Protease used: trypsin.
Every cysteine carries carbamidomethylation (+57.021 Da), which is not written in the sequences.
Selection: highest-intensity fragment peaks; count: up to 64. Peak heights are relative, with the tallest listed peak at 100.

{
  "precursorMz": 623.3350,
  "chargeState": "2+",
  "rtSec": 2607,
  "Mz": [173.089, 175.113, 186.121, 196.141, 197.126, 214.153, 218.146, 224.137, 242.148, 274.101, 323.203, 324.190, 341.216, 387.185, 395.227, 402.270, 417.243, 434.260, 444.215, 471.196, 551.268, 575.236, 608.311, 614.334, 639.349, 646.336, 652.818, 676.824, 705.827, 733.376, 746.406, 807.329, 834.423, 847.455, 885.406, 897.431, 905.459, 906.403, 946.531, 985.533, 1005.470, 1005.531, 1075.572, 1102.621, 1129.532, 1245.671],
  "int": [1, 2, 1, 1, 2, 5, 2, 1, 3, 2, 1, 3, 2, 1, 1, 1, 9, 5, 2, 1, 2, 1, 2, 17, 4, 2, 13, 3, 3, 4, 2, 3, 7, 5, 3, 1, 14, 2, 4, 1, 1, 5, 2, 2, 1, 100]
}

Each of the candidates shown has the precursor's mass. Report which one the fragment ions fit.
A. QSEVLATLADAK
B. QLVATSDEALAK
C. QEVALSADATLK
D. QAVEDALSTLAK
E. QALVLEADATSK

B

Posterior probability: 99%
Peak annotations:
* 1245.67 = precursor
* 614.33 = precursor-H2O++
* 905.46 = y(9)
* 834.42 = y(8)
* 214.15 = a(2)
* 733.38 = y(7)
* 242.15 = b(2)
* 324.19 = b(3)-NH3
* 646.34 = y(6)
* 341.22 = b(3)
* 218.15 = y(2)
* 224.14 = b(2)-H2O
* 395.23 = b(4)-NH3
* 402.27 = y(4)
* 323.20 = b(3)-H2O
* 897.43 = b(9)-H2O